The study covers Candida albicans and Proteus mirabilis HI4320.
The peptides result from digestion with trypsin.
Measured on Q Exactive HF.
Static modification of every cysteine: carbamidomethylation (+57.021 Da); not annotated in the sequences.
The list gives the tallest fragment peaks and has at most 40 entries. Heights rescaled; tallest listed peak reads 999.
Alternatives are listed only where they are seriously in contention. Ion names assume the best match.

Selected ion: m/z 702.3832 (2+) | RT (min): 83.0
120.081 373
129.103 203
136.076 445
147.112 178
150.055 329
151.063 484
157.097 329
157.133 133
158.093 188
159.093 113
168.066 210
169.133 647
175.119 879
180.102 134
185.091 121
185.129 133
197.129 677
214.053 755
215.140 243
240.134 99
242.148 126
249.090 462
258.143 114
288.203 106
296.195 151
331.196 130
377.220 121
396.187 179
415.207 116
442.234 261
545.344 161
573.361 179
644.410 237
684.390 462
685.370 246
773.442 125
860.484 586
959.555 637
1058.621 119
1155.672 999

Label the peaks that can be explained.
{"1155.672": "y11", "175.119": "y1", "959.555": "y9", "860.484": "y8", "249.090": "b2", "644.410": "y6", "158.093": "y1-NH3", "545.344": "y5", "296.195": "int(PVV)", "185.091": "b2-CH4SO", "1058.621": "y10", "258.143": "int(SGI)", "288.203": "y2", "240.134": "int(SGI-H2O)"}

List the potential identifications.
TM(ox)PVVSEVSGIIR
Posterior probability: 99%

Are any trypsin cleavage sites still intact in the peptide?
None were missed.